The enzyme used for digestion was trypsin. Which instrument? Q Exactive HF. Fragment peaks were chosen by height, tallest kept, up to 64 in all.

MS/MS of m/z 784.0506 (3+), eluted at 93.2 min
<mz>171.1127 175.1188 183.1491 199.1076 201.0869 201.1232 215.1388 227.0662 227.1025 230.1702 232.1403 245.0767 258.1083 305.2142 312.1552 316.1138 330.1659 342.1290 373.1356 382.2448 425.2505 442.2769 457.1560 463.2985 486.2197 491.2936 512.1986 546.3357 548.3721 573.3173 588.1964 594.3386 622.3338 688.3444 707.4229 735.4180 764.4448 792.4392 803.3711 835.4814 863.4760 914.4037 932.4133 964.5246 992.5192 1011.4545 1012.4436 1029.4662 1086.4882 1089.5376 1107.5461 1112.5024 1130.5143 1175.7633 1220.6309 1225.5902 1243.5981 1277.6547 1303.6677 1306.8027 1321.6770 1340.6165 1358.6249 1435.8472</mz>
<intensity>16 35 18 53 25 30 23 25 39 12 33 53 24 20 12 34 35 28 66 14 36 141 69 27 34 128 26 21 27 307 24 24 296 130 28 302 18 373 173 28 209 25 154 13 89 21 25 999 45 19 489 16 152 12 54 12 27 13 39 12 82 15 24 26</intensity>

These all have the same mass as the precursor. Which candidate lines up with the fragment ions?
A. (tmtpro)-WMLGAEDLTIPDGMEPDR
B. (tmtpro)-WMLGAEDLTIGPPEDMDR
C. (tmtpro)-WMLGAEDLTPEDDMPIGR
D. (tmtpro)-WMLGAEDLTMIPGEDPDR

Answer: C
b and y ions matched in the spectrum: 14 for A, 14 for B, 20 for C and 14 for D.

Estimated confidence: secure
Interpreted peaks: 1029.4662 y9+, 1107.5461 b7+, 792.4392 b4+, 573.3173 y5+, 735.4180 b3+, 622.3338 b2+, 863.4760 b5+, 803.3711 y7+, 932.4133 y8+, 1130.5143 y10+, 442.2769 y4+, 688.3444 y6+, 491.2936 b1+, 992.5192 b6+, 1321.6770 b9+, 457.1560 internal-PEDD, 373.1356 internal-GAED, 1220.6309 b8+, 245.0767 internal-ED, 199.1076 internal-TP, 227.1025 internal-PE, 1303.6677 b9-H2O+, 425.2505 y4-NH3+, 175.1188 y1+, 330.1659 internal-DLT, 316.1138 internal-AED, 232.1403 y2+, 342.1290 internal-PED, 835.4814 a5+, 707.4229 a3+, 1243.5981 y11+, 463.2985 a1+, 227.0662 internal-ED-H2O, 914.4037 y8-H2O+, 201.0869 internal-AE, 1012.4436 y9-NH3+, 594.3386 a2+, 258.1083 internal-GAE, 1358.6249 y12+, 588.1964 internal-PEDDM, 215.1388 internal-LT, 1011.4545 y9-H2O+, 305.2142 cleaved tag, 1089.5376 b7-H2O+, 764.4448 a4+, 1112.5024 y10-H2O+, 171.1127 internal-LG, 1340.6165 y12-H2O+, 964.5246 a6+, 1225.5902 y11-H2O+, 312.1552 internal-DLT-H2O